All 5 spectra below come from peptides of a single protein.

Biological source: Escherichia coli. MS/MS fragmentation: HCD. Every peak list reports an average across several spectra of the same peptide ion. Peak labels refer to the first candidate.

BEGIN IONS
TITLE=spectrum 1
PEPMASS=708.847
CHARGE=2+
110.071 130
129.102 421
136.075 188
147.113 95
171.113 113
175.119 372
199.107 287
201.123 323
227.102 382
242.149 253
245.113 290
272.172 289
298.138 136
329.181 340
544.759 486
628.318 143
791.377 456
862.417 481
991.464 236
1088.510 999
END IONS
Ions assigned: immonium Y = 136.075, GL internal = 171.113, y1 = 175.119, PE-CO internal = 199.107, LS internal = 201.123, PE internal = 227.102, b3 = 242.149, y2 = 272.172, PEA internal = 298.138, b4 = 329.181, y9^2 = 544.759, y5 = 628.318, y6 = 791.377, y7 = 862.417, y8 = 991.464, y9 = 1088.510
Suggested sequence: AGLSPEAYQNNPR
Est. probability: 0.99

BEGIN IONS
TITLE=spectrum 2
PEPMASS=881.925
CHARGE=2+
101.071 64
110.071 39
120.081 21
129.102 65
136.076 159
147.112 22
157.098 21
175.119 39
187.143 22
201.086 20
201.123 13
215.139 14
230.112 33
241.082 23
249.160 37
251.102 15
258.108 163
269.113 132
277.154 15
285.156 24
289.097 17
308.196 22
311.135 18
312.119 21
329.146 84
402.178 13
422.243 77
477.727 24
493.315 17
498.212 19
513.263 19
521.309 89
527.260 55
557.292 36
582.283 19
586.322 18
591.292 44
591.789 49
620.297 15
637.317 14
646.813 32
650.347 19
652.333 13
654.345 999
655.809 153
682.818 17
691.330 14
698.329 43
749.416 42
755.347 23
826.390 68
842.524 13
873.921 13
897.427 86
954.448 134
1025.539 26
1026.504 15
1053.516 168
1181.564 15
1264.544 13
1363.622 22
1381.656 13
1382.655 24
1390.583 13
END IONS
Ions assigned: immonium Q = 101.071, immonium H = 110.071, immonium Y = 136.076, y2-H2O = 251.102, y2 = 269.113, GVQ internal = 285.156, QEA-H2O internal = 311.135, QEA internal = 329.146, b11^2 = 477.727, b5 = 498.212, b12^2 = 527.260, y5 = 582.283, b13^2 = 591.292, b13^2 isotope = 591.789, b14-H2O^2 = 646.813, b14^2 = 655.809, b15-NH3^2 = 682.818, b15^2 = 691.330, b7 = 698.329, b8 = 755.347, b9 = 826.390, b10 = 897.427, b11 = 954.448, b12 = 1053.516, b13 = 1181.564, b15 = 1381.656
Suggested sequence: AMTGHSLGAAGVQEAIYS
Est. probability: 0.99

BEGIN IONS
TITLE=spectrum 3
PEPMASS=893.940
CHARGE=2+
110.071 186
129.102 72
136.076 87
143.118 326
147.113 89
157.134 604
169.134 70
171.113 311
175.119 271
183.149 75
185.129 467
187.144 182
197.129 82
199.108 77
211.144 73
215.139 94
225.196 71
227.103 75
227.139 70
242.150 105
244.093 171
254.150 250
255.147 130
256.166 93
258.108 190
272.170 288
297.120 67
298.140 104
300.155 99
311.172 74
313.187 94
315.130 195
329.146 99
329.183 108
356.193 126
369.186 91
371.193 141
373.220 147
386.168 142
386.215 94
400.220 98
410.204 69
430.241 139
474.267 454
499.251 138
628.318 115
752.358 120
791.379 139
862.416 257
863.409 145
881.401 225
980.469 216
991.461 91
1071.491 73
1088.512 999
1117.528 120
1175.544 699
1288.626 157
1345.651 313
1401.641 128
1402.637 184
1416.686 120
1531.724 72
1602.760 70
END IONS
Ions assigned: immonium Y = 136.076, GL-CO internal = 143.118, a2 = 157.134, GL internal = 171.113, y1 = 175.119, b2 = 185.129, PE-CO internal = 199.108, PE internal = 227.103, AGL internal = 242.150, DAG internal = 244.093, y2-NH3 = 255.147, b3 = 256.166, ADA internal = 258.108, y2 = 272.170, PEA internal = 298.140, IAD internal = 300.155, ADAG internal = 315.130, AGLS internal = 329.183, y3-NH3 = 369.186, b4 = 371.193, y3 = 386.215, b6 = 499.251, y5 = 628.318, y6 = 791.379, y7 = 862.416, y7 isotope = 863.409, y8 = 991.461, y9-NH3 = 1071.491, y9 = 1088.512, y10 = 1175.544, y11 = 1288.626, y12 = 1345.651, y13 = 1416.686, y14 = 1531.724, y15 = 1602.760
Suggested sequence: AIADAGLSPEAYQNNPR
Est. probability: 0.99

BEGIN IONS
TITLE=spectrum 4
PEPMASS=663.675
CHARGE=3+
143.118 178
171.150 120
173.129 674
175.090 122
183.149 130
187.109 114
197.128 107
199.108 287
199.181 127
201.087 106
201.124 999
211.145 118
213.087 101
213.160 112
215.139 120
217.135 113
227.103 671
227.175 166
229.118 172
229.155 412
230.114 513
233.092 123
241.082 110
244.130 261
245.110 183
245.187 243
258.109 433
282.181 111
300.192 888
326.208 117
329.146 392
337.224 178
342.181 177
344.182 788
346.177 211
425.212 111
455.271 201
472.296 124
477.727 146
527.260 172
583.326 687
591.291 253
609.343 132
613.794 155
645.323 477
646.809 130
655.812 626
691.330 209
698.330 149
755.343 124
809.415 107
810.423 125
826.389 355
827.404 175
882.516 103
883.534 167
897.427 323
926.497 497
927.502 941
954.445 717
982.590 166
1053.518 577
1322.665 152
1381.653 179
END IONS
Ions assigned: a2 = 175.090, y2-H2O = 227.175, y2 = 245.187, QEA internal = 329.146, b11^2 = 477.727, b12^2 = 527.260, b13^2 = 591.291, b14-H2O^2 = 646.809, b14^2 = 655.812, b15^2 = 691.330, b7 = 698.330, b9 = 826.389, b9 isotope = 827.404, b10 = 897.427, b11 = 954.445, b12 = 1053.518, b15 = 1381.653
Suggested sequence: AMTGHSLGAAGVQEAIYSLL
Est. probability: 0.99

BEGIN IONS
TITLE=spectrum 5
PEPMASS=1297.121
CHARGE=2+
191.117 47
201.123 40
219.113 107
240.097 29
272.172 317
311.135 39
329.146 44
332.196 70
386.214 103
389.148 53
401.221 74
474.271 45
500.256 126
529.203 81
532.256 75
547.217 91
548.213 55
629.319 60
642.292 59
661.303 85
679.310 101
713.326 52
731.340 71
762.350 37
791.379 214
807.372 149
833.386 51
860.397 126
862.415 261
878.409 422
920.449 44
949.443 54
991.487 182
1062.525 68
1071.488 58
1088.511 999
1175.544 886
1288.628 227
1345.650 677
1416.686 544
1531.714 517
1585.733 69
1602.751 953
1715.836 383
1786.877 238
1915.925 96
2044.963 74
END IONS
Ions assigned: a2 = 191.117, LS internal = 201.123, b2 = 219.113, y2 = 272.172, EQA-H2O internal = 311.135, EQA internal = 329.146, b3 = 332.196, y3 = 386.214, MEQ internal = 389.148, b4-H2O = 401.221, y4 = 500.256, b5-H2O = 532.256, b6-H2O = 661.303, b6 = 679.310, y6 = 791.379, b7 = 807.372, b8-H2O = 860.397, y7 = 862.415, b8 = 878.409, b9 = 991.487, b10 = 1062.525, y9-NH3 = 1071.488, y9 = 1088.511, y10 = 1175.544, y11 = 1288.628, y12 = 1345.650, y13 = 1416.686, y14 = 1531.714, y16 = 1715.836, y17 = 1786.877
Suggested sequence: AFLSMEQAIADAGLSPEAYQNNPR
Est. probability: 0.99

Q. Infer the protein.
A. 3-oxoacyl-[acyl-carrier-protein] synthase 1 (fabB, P0A953).

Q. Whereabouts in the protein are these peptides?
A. AFLSMEQAIADAGLSPEAYQNNPR (75-98), AIADAGLSPEAYQNNPR (82-98), AGLSPEAYQNNPR (86-98), AMTGHSLGAAGVQEAIYS (329-346), AMTGHSLGAAGVQEAIYSLL (329-348).

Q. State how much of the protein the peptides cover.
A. Of the 406 residues in the protein, the peptides cover 44, or 11%.